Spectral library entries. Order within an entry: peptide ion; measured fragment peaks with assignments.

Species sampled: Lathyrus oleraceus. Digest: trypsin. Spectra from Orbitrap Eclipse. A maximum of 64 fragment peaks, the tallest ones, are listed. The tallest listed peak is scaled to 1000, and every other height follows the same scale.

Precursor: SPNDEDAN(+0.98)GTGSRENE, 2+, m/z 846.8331
102.287; 31
107.594; 38
120.458; 32
157.097; 225 "a2"
184.107; 41 "internal PN-CO"
185.092; 134 "b2"
212.103; 85 "internal PN"
282.109; 75 "b3-NH3"
327.130; 131 "internal PND"
359.120; 50 "internal NDE"
414.161; 288 "b4"
456.174; 83 "internal PNDE"
515.204; 54
522.732; 91
529.905; 65
543.203; 132 "b5"
547.246; 56 "y4"
549.018; 57
559.214; 64
571.199; 90 "internal PNDED"
612.411; 86
623.199; 61
626.830; 75
634.274; 95 "y5"
644.333; 77
658.232; 178 "b6"
676.219; 64
681.172; 119
691.302; 318 "y6"
711.255; 67 "b7-H2O"
718.278; 65
727.781; 66
728.413; 111
745.998; 63
750.581; 116
754.800; 70 "y14++"
763.561; 78
792.346; 146 "y7"
795.993; 94
803.318; 461 "y15++"
805.253; 62
829.310; 82
837.828; 379 "p-H2O++"
844.295; 141 "b8"
849.372; 1000 "y8"
849.568; 65
849.634; 72
850.362; 72
859.789; 98
888.296; 80
891.491; 98
910.951; 62
964.399; 527 "y9"
1017.418; 68 "y10-H2O"
1035.437; 486 "y10"
1150.462; 479 "y11"
1176.406; 145
1261.480; 76 "y12-H2O"
1279.515; 339 "y12"
1394.529; 292 "y13"
1508.571; 165 "y14"
How sure: 0.99

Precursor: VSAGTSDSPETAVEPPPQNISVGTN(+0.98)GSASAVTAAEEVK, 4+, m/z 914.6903
229.119; 105 "internal VE"
246.181; 146 "y2"
420.225; 131 "internal PPPQ"
437.216; 110 "internal PPQN"
471.186; 82
498.722; 88
504.266; 131 "y4"
507.724; 216
516.727; 122
534.266; 196 "internal PPPQN"
543.243; 506
550.299; 179 "internal PPQNI"
552.247; 127
575.307; 260 "y5"
618.272; 99 "b7"
627.301; 179 "internal PETAVE"
646.343; 296 "y6"
647.352; 547 "internal PPPQNI"
686.832; 103
687.303; 147 "b8-H2O"
695.834; 85
705.308; 150 "b8"
716.371; 139
718.356; 117 "y15++"
734.386; 212
737.857; 93 "y16-H2O++"
746.865; 106 "y16++"
747.390; 792 "y7"
757.389; 270
758.382; 191
769.715; 83
815.443; 191
833.453; 394
846.459; 540 "y8"
890.472; 124
917.496; 442 "y9"
931.404; 130 "b10"
932.430; 86
991.516; 134
1004.527; 766 "y10"
1014.444; 328 "b11-H2O"
1032.454; 167 "b11"
1066.528; 95
1067.470; 135
1075.561; 391 "y11"
1085.479; 439 "b12-H2O"
1103.489; 529 "b12"
1105.549; 246 "y23-H2O++"
1114.561; 375 "y23++"
1145.555; 99
1154.079; 449 "y24-H2O++"
1162.596; 247 "y12"
1163.087; 1000 "y24++"
1184.555; 132 "b13-H2O"
1202.554; 173 "b13"
1219.620; 273 "y13"
1232.572; 97
1295.589; 103
1313.592; 189 "b14-H2O"
1331.605; 412 "b14"
1334.650; 335 "y14"
1435.707; 121 "y15"
1474.710; 89 "y16-H2O"
1492.714; 311 "y16"
How sure: 0.98

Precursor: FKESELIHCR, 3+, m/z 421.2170
102.054; 98 "Imm-E"
110.071; 214 "Imm-H"
120.080; 724 "Imm-F"
126.066; 46
129.102; 1000
130.064; 46
130.086; 79
136.075; 84
147.112; 88
158.092; 44 "y1-NH3"
171.076; 93
173.128; 39
175.118; 369 "y1"
181.060; 57
185.165; 56
186.123; 53
189.086; 78 "internal ES-CO"
197.128; 85
199.070; 84 "internal ES-H2O"
199.180; 62
208.097; 222 "y3++"
215.139; 55 "internal EL-CO"
217.081; 78 "internal ES"
224.078; 41
231.112; 50
240.134; 62 "internal KE-H2O"
243.134; 38 "internal EL"
251.149; 51 "internal IH"
258.145; 38 "internal KE"
264.640; 75 "y4++"
276.170; 54 "b2"
278.128; 209 "y2"
310.103; 50
328.114; 111 "internal ESE-H2O"
330.166; 39 "internal SEL"
346.124; 81 "internal ESE"
366.519; 55
385.256; 44
387.200; 45 "b3-H2O"
398.160; 90 "y3-NH3"
399.210; 89
412.193; 47
413.194; 54
415.187; 816 "y3"
429.218; 78 "y7++"
444.220; 61
459.206; 38 "internal ESEL"
484.734; 165 "y8-H2O++"
493.741; 61 "y8++"
512.292; 41
521.246; 39
528.270; 448 "y4"
557.787; 99 "y9++"
566.263; 45
587.300; 40
603.273; 38 "b5-H2O"
621.285; 71 "b5"
630.418; 58
641.354; 287 "y5"
650.287; 83
734.368; 54 "b6"
770.397; 150 "y6"
857.427; 243 "y7"
986.468; 113 "y8"
How sure: 0.99

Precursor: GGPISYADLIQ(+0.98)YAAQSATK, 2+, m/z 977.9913
112.049; 139
154.287; 169
181.522; 693
183.149; 517
212.102; 362 "b3"
297.195; 359 "a4"
325.189; 218 "b4"
371.474; 215
444.195; 209
534.294; 232 "y5"
605.323; 261 "y6"
609.370; 238
676.360; 256 "y7"
839.425; 535 "y8"
941.853; 302
968.467; 742 "y9"
1081.552; 421 "y10"
1181.604; 245
1309.662; 507 "y12"
1380.700; 1000 "y13"
1543.759; 397 "y14"
1630.815; 604 "y15"
How sure: 0.99